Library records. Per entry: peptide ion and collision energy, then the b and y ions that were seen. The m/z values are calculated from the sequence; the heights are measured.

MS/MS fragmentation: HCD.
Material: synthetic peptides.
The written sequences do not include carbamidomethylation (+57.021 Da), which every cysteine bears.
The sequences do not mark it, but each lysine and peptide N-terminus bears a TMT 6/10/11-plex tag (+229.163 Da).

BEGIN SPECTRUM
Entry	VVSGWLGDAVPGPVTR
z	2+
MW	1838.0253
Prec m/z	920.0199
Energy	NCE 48
M/Z,I %,assignment
175.119,38.0,y1
276.167,9.0,y2
329.239,100.0,b1
428.307,34.0,b2
472.288,8.0,y4
515.339,20.0,b3
529.309,5.0,y5
572.361,28.0,b4
626.362,28.0,y6
725.430,3.0,y7
758.440,14.0,b5
796.468,29.0,y8
871.524,4.0,b6
928.545,2.0,b7
968.516,2.0,y10
1043.572,12.0,b8
1081.600,2.0,y11
1114.609,2.0,b9
1324.701,1.0,y13
1411.733,1.0,y14
1510.801,1.0,y15
END SPECTRUM

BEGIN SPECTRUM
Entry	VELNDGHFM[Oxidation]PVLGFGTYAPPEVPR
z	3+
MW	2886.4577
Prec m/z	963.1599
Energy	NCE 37
M/Z,I %,assignment
175.119,6.0,y1
272.172,13.0,y2
329.239,9.0,b1
347.698,2.0,y6 2+
371.240,16.0,y3
458.281,13.0,b2
497.761,100.0,b7 2+
500.283,1.0,y4
571.296,44.0,b8 2+
597.336,7.0,y5
644.813,54.0,b9 2+
685.408,8.0,b4
693.340,4.0,b10 2+
694.388,39.0,y6
742.874,10.0,b11 2+
765.425,13.0,y7
799.416,4.0,b12 2+
800.435,37.0,b5
827.927,2.0,b13 2+
857.457,70.0,b6
928.489,9.0,y8
994.516,20.0,b7
1029.536,6.0,y9
1086.558,19.0,y10
1141.584,9.0,b8
1233.626,9.0,y11
1288.619,2.0,b9
1290.648,34.0,y12
1403.732,21.0,y13
1502.800,3.0,y14
1599.853,24.0,y15
END SPECTRUM

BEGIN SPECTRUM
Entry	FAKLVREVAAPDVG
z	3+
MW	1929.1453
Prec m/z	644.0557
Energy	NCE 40
M/Z,I %,assignment
175.108,33.3,y2
290.135,5.6,y3
377.239,19.4,b1
387.187,25.0,y4
403.270,13.9,b3 2+
448.276,8.3,b2
458.225,2.8,y5
459.812,22.2,b4 2+
509.347,25.0,b5 2+
587.397,11.1,b6 2+
651.919,33.3,b7 2+
701.453,50.0,b8 2+
736.971,100.0,b9 2+
741.946,2.8,y12 2+
772.490,66.7,b10 2+
805.534,2.8,b3
821.016,5.6,b11 2+
878.530,80.6,b12 2+
END SPECTRUM

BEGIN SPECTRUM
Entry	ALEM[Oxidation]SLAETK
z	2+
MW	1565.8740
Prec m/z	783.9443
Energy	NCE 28
M/Z,I %,assignment
301.207,100.0,b1
376.276,60.4,y1
414.291,67.9,b2
477.323,84.9,y2
543.334,100.0,b3
606.366,43.4,y3
677.403,64.2,y4
690.369,9.4,b4
777.401,13.2,b5
790.487,47.2,y5
877.519,52.8,y6
890.485,11.3,b6
1024.555,7.6,y7
1090.565,24.5,b8
1153.597,7.6,y8
1191.613,5.7,b9
1266.681,7.6,y9
END SPECTRUM

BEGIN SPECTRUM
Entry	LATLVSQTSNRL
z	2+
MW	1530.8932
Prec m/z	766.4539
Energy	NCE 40
M/Z,I %,assignment
288.203,9.0,y2
343.254,100.0,b1
402.246,9.0,y3
414.291,54.0,b2
489.278,7.0,y4
515.339,66.0,b3
590.326,9.0,y5
628.423,77.0,b4
700.907,11.0,b11 2+
718.384,8.0,y6
727.492,48.0,b5
805.416,22.0,y7
814.524,25.0,b6
904.485,21.0,y8
942.582,9.0,b7
1017.569,13.0,y9
1043.630,3.0,b8
1118.616,18.0,y10
1189.654,43.0,y11
1244.705,5.0,b10
END SPECTRUM